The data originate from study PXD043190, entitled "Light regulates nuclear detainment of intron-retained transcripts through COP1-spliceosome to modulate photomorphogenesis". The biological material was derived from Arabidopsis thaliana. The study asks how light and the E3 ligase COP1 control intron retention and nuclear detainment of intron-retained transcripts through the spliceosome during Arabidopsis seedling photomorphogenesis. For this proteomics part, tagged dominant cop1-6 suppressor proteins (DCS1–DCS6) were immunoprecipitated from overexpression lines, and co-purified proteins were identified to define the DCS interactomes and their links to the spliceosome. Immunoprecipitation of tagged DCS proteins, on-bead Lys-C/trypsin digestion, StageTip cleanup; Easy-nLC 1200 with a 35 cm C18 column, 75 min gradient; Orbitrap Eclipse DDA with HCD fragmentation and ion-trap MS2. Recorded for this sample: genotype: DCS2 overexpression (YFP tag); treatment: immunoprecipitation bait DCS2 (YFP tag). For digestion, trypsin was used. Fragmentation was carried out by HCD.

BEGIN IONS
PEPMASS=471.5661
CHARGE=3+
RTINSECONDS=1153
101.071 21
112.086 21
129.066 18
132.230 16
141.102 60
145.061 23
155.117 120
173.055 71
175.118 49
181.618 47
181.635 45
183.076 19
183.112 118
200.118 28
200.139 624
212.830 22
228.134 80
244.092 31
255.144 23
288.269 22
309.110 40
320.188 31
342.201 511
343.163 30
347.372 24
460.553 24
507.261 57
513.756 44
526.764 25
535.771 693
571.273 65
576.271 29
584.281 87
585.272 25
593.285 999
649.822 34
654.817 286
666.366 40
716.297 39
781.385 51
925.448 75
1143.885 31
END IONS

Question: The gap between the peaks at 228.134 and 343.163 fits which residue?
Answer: Gap 115.029: aspartate (D), residue mass 115.027.

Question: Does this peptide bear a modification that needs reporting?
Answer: No, nothing to report.

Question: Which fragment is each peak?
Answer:
ion	m/z
y(1) +R	175.118
y(6)²⁺	342.201
y(10)²⁺	507.261
y(11)²⁺ +G	535.771
y(12)²⁺ +D	593.285
y(13)²⁺ +I	649.822
b(2) +NI	228.134
b(3) +D	343.163
b(12)²⁺	571.273
y(2)-NH3	255.144
y(6)-NH3	666.366
y(7)-NH3	781.385
y(9)-NH3	925.448
y(11)-H2O²⁺	526.764
y(12)-H2O²⁺	584.281
a(2)	200.139
GA-CO internal	101.071
GA internal	129.066
GS internal	145.061
DG internal	173.055
DGA internal	244.092
imm(R-NH3)	112.086

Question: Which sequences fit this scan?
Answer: NIDGAGSDGRPTPR
Match probability: 99%

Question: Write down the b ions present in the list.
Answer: b2, b3 and b12.

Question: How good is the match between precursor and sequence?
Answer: Taking 471.5674 as the calculated m/z, the error equals -2.8 ppm.

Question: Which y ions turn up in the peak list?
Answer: y1, y6, y10, y11, y12 and y13.